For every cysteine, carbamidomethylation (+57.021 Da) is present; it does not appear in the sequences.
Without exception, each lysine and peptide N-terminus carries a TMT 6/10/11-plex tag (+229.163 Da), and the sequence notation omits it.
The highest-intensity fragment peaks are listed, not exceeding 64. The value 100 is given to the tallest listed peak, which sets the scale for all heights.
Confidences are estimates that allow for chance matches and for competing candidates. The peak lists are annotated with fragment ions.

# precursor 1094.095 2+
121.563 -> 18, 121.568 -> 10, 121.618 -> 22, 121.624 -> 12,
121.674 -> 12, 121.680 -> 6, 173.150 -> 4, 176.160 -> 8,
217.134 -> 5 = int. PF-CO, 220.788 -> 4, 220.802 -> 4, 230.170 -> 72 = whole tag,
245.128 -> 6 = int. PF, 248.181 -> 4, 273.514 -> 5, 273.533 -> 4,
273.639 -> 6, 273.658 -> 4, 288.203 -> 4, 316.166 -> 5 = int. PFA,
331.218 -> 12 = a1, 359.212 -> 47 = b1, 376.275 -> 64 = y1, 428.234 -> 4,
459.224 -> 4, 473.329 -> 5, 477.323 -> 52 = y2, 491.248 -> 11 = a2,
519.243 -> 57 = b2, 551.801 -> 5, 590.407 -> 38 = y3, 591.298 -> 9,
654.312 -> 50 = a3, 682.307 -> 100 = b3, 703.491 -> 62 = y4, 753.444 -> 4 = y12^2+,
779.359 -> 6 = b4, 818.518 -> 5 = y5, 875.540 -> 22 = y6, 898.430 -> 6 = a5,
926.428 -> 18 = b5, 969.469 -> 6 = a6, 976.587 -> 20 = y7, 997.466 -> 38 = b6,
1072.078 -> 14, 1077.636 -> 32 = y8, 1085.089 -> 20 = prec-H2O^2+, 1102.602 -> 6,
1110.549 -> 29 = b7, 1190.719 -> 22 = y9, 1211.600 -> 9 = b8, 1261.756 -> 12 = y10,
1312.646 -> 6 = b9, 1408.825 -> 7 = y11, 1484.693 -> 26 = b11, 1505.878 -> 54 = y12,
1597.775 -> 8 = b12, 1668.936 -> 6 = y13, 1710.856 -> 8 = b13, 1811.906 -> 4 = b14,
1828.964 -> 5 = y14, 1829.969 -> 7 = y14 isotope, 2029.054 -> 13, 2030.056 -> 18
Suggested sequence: ECYPFALTTGDILTK [very high]
Chemical formula: C94[13C]8H161N19[15N]2O29S; Matched intensity: 83%; Bonds covered: 14 of 14; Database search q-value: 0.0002; Source protein: CoA protein activase (DQK91_20115, A0A6P1ZAP5); Precursor neutral mass: 2186.175 Da

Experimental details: The sample originates from Oceanidesulfovibrio marinus. Conditions of this sample: run type: fraction series; strain: CS1; material: cells. Peptides were produced with trypsin as the protease. Tandem mass spectra were obtained on Q Exactive Plus by means of HCD fragmentation.